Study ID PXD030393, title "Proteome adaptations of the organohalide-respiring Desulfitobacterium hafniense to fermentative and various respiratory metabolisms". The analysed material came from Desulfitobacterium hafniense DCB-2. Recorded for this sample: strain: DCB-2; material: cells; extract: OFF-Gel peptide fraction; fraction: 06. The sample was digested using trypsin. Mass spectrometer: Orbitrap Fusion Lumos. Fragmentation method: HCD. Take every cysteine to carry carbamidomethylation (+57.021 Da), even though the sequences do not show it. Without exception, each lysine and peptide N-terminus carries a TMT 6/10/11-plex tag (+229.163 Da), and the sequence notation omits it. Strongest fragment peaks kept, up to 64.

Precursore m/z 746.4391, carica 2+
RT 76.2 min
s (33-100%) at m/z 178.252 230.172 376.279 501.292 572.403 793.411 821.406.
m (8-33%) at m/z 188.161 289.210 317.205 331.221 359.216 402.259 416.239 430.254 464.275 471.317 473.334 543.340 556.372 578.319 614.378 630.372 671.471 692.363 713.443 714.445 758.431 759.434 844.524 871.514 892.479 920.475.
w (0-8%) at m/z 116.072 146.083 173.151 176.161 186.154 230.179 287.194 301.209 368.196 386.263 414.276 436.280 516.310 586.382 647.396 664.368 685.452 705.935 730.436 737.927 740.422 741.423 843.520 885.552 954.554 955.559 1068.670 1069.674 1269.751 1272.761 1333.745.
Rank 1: SFNNEVPVK - secure
Monoisotopic mass: 1490.8499 Da
Intensity explained: 46%
Cleavages seen: 7 of 8
Source protein: Putative zinc-finger domain-containing protein (Dhaf_3163, B8G1D3)
Measured neutral mass: 1490.864 Da
Residues the ladder does not order: P7-V8
What each peak is:
  376.279 y1
  572.403 y3
  671.471 y4
  317.205 b1
  464.275 b2
  578.319 b3
  692.363 b4
  821.406 b5
  920.475 b6
  289.210 a1
  436.280 a2
  664.368 a4
  793.411 a5
  892.479 a6
  737.927 prec-NH3 2+
  230.172 intact tag